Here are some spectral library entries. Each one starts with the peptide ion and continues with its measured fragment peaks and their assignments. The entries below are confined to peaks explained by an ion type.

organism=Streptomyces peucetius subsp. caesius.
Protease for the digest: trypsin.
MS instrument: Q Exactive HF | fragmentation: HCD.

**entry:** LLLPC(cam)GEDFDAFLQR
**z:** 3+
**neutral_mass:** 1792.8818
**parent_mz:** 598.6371
158.0924: 7% [y1-NH3]
159.0775: 8% [int GE-CO]
175.1191: 57% [y1]
183.1491: 11% [int LP-CO]
187.0713: 13% [int GE]
199.1809: 77% [a2]
211.1442: 11% [int LP]
227.1758: 100% [b2]
230.0960: 19% [int PC(cam)-CO]
235.1081: 18% [int DF-CO]
242.1493: 13% [int LQ]
258.0908: 44% [int PC(cam)]
263.1028: 11% [int DF]
286.1506: 24% [y2-NH3]
303.1787: 40% [y2]
315.1100: 10% [int PC(cam)G]
334.1400: 8% [int FDA]
340.2606: 7% [b3]
347.1013: 9% [int C(cam)GE]
416.2625: 85% [y3]
444.1532: 23% [int PC(cam)GE]
462.1287: 11% [int C(cam)GED]
559.1813: 68% [int PC(cam)GED]
563.3307: 88% [y4]
634.3678: 94% [y5]
727.8231: 9% [y12(2+)]
749.3989: 53% [y6]
896.4600: 12% [y7]
1011.4868: 9% [y8]
1197.5609: 14% [y10]
Match confidence: almost certain, 99%